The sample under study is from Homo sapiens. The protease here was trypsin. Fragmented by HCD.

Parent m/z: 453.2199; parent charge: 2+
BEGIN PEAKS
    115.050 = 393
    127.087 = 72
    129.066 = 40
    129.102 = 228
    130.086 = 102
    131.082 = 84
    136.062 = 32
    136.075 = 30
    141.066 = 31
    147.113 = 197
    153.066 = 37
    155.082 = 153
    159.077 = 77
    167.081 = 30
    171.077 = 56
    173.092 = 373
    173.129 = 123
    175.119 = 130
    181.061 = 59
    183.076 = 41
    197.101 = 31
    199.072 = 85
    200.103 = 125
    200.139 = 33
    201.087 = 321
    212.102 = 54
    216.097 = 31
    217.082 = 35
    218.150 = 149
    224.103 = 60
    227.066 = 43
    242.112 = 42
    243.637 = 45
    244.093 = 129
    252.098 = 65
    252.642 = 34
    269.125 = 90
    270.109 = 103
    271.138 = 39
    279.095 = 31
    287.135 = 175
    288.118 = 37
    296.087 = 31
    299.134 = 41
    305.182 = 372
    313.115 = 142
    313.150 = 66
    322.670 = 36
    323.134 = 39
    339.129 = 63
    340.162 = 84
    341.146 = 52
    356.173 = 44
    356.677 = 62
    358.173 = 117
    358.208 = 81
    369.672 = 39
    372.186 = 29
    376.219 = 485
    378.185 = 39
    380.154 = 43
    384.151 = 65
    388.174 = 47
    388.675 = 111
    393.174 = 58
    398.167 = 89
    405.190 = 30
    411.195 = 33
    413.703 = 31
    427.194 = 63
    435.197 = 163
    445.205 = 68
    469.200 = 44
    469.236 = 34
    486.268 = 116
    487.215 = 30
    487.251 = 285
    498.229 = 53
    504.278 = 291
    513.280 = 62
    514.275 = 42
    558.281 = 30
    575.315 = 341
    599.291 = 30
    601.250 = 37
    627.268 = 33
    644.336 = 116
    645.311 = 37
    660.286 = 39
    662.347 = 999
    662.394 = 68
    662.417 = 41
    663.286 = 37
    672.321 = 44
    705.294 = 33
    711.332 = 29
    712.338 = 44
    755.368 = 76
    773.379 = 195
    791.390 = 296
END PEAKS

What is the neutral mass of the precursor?
904.425 Da, calculated as (m/z − 1.00728) × 2.

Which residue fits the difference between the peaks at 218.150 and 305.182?
gap=87.032; residue=serine (S); residue mass=87.032

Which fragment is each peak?
y_1 +K 147.11
y_2 +A 218.15
y_3 +S 305.18
y_4 +A 376.22
y_5 +Q 504.28
y_5++ 252.64
y_6 +A 575.32
y_7 +S 662.35
y_8 +E 791.39
b_1 +[Carbamyl]-A 115.05
b_2 +E 244.09
y_1-H2O 129.10
y_1-NH3 130.09
y_2-H2O 200.14
y_4-H2O 358.21
y_5-H2O 486.27
y_5-NH3 487.25
y_5-H2O++ 243.64
y_7-H2O 644.34
y_7-H2O++ 322.67
y_8-H2O 773.38
b_3-H2O 313.12
b_4-H2O 384.15
a_2 216.10
int SA-CO 131.08
int SA-H2O 141.07
int SA 159.08
int ES-H2O 199.07
int AQ 200.10
int ES 217.08
int SAQ-H2O 269.13
int ESA-H2O 270.11
int AQA 271.14
int SAQ 287.14
int ESA 288.12
int SAQA 358.17

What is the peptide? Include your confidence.
[Carbamyl]-AESAQASAK (99%)